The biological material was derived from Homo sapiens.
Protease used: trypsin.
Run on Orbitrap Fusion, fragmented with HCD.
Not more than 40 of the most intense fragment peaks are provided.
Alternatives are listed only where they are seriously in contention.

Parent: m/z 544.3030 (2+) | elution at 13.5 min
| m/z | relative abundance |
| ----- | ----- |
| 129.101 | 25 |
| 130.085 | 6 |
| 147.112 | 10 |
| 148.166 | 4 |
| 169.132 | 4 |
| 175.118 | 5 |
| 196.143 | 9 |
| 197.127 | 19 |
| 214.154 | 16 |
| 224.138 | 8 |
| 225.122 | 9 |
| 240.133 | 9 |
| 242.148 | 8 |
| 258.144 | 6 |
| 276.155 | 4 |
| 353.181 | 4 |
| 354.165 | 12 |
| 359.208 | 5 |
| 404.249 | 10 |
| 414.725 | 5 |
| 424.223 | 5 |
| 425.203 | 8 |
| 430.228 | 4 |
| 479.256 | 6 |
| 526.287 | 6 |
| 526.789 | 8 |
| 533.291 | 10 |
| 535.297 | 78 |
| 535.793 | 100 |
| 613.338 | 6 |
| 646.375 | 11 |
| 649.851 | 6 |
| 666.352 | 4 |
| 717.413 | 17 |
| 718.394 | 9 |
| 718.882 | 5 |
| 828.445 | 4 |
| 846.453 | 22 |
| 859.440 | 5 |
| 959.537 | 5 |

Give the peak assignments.
y1 +K 147.112
y2 +E 276.155
y3 +K 404.249
y4 +E 533.291
y5 +L 646.375
y6 +A 717.413
y6++ 359.208
y7 +E 846.453
y8 +L 959.537
b2 +QL 242.148
y1-H2O 129.101
y1-NH3 130.085
y2-H2O 258.144
y7-H2O 828.445
y7-H2O++ 414.725
b2-H2O 224.138
b2-NH3 225.122
b3-H2O 353.181
b3-NH3 354.165
b4-NH3 425.203
a2 214.154
precursor-H2O++ 535.297
precursor-NH3++ 535.793

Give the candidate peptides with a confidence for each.
QLEALEKEK (99%)

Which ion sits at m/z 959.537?
m/z: 959.537 | Ion: y8 | Description: the last 8 residues (LEALEKEK), charge 1+